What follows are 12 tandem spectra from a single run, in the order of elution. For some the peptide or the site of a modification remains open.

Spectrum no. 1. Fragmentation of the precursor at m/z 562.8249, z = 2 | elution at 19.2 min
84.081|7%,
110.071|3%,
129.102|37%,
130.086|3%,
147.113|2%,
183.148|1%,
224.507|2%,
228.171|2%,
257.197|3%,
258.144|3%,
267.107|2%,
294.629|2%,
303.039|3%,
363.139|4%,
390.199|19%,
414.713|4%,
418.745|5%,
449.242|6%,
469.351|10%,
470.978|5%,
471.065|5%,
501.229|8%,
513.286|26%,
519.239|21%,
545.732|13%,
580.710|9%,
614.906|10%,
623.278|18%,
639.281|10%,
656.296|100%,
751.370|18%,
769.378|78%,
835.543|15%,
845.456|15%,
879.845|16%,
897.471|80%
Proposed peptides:
* VKKIHENEK - 99%
Explained intensity: 77%; Bonds covered: 7 of 8; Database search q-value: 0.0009; Protein match: SPARC (Sparc, P07214); Protein's organism: Mus musculus
Interpreted peaks: y1 (147.113); y3 (390.199); y4 (519.239); y5 (656.296); y6 (769.378); y7 (897.471); y7^2 (449.242); y8^2 (513.286); b2 (228.171); b4 (469.351); y1-H2O (129.102); y1-NH3 (130.086); y2-H2O (258.144); y4-H2O (501.229); y5-NH3 (639.281); y6-H2O (751.370); KK internal (257.197); HE internal (267.107); K-NH3 immonium (84.081); H immonium (110.071)

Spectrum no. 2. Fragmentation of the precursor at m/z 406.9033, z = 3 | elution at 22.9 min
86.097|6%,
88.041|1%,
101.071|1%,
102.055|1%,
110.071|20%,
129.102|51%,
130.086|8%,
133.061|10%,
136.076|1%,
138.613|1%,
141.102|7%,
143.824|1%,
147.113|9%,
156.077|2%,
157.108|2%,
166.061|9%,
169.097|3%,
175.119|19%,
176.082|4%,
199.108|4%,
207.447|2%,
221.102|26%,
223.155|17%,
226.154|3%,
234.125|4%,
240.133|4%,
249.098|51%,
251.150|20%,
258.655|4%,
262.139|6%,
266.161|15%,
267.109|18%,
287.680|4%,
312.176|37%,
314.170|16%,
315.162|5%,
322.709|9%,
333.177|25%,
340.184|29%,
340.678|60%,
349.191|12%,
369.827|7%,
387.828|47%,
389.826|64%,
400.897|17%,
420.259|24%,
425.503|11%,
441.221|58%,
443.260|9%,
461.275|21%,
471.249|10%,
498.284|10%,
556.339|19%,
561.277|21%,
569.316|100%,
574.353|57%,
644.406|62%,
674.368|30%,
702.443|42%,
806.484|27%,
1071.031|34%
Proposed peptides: unidentified

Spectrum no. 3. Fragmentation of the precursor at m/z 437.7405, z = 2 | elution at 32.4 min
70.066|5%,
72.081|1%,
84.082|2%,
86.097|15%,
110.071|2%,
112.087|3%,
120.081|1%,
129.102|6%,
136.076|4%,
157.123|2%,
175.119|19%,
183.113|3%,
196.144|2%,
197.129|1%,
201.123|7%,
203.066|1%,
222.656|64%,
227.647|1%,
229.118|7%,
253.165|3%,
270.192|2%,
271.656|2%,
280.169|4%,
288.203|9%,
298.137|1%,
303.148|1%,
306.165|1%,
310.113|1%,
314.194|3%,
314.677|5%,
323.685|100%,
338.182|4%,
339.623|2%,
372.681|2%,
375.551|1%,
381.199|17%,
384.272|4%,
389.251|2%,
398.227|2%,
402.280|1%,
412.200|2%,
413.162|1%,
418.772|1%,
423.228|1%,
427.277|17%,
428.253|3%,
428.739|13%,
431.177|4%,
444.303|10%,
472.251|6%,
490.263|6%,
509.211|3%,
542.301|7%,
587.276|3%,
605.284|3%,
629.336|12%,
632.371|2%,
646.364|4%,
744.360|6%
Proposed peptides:
* SLDDRIR - 55%
* LSDDRIR - 30%
* something else - 15%
The order of two neighbouring residues is in doubt.
Interpreted peaks (first sequence): y1 (175.119); y2 (288.203); y3 (444.303); y4^2 (280.169); b2 (201.123); b4 (431.177); b5 (587.276); y2-H2O (270.192); y3-NH3 (427.277); y4-NH3 (542.301); y4-NH3^2 (271.656); b2-H2O (183.113); b3-H2O (298.137); b4-H2O (413.162); p-H2O^2 (428.739); L/I immonium (86.097); R-NH3 immonium (112.087)

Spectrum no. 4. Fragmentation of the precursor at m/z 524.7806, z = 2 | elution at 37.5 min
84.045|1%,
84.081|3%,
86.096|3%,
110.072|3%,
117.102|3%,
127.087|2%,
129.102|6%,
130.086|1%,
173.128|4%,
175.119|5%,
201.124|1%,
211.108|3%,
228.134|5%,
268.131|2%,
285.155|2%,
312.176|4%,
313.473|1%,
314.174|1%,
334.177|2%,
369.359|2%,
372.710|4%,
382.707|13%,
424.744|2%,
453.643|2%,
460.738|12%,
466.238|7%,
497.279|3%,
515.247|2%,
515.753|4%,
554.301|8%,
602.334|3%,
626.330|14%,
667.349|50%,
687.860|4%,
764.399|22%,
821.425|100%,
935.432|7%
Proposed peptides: no peptide assigned

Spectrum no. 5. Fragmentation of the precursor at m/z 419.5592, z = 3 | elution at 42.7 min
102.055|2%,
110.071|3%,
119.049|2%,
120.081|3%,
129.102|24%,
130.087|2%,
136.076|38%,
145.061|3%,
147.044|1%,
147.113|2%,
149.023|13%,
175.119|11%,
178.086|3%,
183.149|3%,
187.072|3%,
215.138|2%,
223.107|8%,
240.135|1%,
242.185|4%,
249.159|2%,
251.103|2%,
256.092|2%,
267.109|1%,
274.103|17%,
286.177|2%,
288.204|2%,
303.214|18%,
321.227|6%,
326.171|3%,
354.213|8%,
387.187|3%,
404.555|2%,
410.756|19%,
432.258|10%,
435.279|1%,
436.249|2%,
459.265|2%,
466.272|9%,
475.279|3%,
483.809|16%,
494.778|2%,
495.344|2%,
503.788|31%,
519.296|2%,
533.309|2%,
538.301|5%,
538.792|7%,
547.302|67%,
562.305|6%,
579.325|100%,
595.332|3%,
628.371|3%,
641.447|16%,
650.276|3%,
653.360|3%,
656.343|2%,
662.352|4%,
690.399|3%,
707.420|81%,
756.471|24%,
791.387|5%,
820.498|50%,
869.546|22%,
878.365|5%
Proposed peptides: unidentified

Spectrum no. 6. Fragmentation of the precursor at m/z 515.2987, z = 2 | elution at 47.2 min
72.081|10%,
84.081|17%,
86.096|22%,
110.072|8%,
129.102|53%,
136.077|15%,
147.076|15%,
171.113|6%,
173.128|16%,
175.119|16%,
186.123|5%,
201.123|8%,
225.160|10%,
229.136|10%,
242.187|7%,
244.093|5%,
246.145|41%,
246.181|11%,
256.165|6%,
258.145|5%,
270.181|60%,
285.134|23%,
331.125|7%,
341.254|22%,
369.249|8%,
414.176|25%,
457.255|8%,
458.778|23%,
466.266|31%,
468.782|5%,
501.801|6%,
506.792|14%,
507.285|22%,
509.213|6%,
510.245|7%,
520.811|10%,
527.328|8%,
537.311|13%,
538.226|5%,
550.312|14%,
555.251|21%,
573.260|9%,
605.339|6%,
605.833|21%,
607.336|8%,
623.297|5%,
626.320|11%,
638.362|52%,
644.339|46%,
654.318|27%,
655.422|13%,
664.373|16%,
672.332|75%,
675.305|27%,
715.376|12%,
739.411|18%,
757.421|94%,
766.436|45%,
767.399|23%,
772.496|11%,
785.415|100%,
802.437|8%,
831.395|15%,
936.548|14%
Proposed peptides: unassigned

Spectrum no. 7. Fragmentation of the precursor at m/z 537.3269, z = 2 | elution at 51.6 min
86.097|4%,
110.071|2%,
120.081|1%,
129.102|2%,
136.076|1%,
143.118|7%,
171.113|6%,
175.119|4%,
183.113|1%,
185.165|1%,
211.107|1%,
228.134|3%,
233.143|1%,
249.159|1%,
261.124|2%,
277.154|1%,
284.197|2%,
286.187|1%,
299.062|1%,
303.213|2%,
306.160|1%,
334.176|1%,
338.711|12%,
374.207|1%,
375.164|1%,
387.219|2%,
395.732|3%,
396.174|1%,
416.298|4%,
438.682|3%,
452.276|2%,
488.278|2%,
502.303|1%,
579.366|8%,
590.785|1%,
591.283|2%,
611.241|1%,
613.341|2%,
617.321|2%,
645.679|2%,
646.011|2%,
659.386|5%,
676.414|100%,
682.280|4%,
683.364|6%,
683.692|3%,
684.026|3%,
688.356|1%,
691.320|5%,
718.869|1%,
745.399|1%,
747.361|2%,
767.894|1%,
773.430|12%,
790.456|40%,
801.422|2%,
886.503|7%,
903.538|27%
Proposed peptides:
* GLLGGPRLYK - 90%
Explained intensity: 74%; Bonds covered: 4 of 9; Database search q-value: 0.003; Protein match: Isoform 2 of Calmodulin-regulated spectrin-associated protein 3 (Camsap3, Q80VC9-2); Protein's organism: Mus musculus
Interpreted peaks: y4 (579.366); y5 (676.414); y5^2 (338.711); y7 (790.456); y7^2 (395.732); y8 (903.538); y8^2 (452.276); b2 (171.113); b3 (284.197); y1-H2O (129.102); y5-NH3 (659.386); y7-NH3 (773.430); y7-NH3^2 (387.219); a2 (143.118); LGG internal (228.134); LY-CO internal (249.159); LY internal (277.154); L/I immonium (86.097); Y immonium (136.076)

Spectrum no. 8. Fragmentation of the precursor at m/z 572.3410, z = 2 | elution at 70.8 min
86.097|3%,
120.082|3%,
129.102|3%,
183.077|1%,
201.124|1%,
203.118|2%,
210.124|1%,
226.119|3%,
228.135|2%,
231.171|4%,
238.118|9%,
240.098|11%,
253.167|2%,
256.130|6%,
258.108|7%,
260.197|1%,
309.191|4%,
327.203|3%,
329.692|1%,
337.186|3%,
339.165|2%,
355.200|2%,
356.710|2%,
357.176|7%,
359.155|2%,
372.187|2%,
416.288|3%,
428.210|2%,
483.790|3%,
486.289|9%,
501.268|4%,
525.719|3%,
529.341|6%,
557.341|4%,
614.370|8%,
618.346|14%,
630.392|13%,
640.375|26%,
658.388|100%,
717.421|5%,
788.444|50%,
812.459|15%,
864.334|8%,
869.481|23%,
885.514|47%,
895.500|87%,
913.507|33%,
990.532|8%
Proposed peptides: none found

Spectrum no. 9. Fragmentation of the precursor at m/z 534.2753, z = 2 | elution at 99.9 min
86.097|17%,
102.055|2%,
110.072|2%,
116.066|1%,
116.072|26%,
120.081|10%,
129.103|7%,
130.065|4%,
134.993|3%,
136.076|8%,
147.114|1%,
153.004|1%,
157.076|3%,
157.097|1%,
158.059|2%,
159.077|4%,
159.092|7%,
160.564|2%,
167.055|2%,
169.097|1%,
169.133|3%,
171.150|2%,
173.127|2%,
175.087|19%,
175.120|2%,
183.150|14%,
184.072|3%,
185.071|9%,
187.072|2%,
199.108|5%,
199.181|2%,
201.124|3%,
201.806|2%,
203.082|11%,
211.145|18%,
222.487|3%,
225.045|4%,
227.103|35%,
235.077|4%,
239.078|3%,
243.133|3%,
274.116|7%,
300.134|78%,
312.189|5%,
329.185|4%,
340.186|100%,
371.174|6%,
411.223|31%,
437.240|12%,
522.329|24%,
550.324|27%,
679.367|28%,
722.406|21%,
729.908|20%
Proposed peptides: none found

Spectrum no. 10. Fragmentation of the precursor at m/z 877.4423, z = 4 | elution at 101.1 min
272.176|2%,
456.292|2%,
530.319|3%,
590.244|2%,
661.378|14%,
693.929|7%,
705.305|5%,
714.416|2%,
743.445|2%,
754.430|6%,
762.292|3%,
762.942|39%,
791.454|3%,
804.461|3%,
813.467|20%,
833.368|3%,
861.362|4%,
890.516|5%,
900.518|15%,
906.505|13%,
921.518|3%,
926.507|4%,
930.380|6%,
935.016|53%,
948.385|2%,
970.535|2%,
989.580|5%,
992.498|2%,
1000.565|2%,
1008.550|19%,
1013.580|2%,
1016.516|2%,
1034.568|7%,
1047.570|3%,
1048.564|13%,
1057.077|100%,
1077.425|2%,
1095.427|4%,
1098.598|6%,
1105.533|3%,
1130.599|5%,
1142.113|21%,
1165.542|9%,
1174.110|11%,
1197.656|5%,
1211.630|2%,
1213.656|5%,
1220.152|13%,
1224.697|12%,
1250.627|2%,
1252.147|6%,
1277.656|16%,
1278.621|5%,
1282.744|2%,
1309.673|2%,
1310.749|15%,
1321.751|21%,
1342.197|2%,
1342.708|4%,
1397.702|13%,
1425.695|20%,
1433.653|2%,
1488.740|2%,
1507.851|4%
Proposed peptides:
* WLPAEYEDGVSM(+15.99)PFGWTPGVNRNGFKVPLAR - 90%
Explained intensity: 58%; Bonds covered: 12 of 30; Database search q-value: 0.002; Protein match: Myeloperoxidase (Mpo, P11247); Protein's organism: Mus musculus
Interpreted peaks: y4 (456.292); y13^2 (714.416); y14^2 (762.942); y15^2 (813.467); y16^2 (906.505); y17^2 (935.016); y18^2 (1008.550); y19^2 (1057.077); y20^2 (1130.599); y21^2 (1174.110); y23^2 (1252.147); y24^2 (1309.673); y14-NH3 (1507.851); y14-NH3^2 (754.430); y15-H2O^2 (804.461); y17-NH3^2 (926.507); y19-NH3^2 (1048.564); y20-CH4SO^2 (1098.598); y21-CH4SO^2 (1142.113); y23-CH4SO^2 (1220.152); a2 (272.176); PAEYE internal (590.244)

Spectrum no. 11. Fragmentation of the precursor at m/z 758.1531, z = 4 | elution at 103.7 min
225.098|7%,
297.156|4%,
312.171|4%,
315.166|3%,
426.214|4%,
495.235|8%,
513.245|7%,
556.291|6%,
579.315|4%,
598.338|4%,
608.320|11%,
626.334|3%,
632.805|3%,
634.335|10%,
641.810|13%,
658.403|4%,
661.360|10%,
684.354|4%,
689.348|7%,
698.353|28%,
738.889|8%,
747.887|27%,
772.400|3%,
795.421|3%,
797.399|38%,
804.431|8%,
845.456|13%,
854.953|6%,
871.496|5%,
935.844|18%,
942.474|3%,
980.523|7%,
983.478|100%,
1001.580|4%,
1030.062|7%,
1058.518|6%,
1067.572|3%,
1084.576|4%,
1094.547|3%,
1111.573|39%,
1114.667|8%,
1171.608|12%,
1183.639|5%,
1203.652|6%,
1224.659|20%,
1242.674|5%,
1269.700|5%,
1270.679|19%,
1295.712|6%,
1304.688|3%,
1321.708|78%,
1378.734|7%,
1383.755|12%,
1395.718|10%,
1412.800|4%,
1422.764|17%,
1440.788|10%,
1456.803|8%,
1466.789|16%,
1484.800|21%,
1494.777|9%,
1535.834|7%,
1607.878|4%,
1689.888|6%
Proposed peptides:
* SHSQAINTDRTALVLTPLKWYQSMIR - 99%
Explained intensity: 64%; Bonds covered: 13 of 25; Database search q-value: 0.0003; Protein match: Amelogenin, X isoform (Amelx, P63277); Protein's organism: Mus musculus
Interpreted peaks: y5 (634.335); y6 (797.399); y7 (983.478); y8 (1111.573); y8^2 (556.291); y9 (1224.659); y10 (1321.708); y10^2 (661.360); y11 (1422.764); y12 (1535.834); y20^2 (1203.652); y22^2 (1295.712); y24^3 (935.844); b2 (225.098); b12^2 (641.810); b13^2 (698.353); b14 (1494.777); b14^2 (747.887); b15^2 (804.431); b16^2 (854.953); y8-NH3 (1094.547); y10-NH3 (1304.688); b12-H2O^2 (632.805); b13-H2O^2 (689.348); b14-H2O^2 (738.889); b15-H2O^2 (795.421)

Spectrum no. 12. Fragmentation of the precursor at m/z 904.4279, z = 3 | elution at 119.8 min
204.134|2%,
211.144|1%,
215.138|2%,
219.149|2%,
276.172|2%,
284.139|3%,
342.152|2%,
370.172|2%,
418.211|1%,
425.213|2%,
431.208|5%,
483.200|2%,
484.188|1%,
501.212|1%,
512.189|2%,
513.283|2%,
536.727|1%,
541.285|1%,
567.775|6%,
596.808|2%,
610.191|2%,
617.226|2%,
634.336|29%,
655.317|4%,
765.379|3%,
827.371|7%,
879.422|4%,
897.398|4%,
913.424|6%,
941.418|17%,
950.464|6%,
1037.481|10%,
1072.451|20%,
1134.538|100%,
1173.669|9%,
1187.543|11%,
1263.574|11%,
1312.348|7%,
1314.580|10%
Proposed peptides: unknown

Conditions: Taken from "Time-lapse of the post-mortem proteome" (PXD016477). The sample is from Mus musculus. This study follows the proteome of the mouse mandible (dentary) through post-mortem time to see which cellular pathways persist or change after death. Dentaries from adult male mice kept at 21 °C after death were collected at 1, 3, 6, 24, 96, 168 and 720 h post-mortem, with three or four dentaries per time point, and compared by label-free spectral counting. Conditions of this sample: strain: CBB6F1; material: mandible (dentary); genotype: wild type; treatment: post-mortem at 21 °C; time: 24 h post-mortem. Proteins were proteolysed with trypsin. Instrument used: Q Exactive.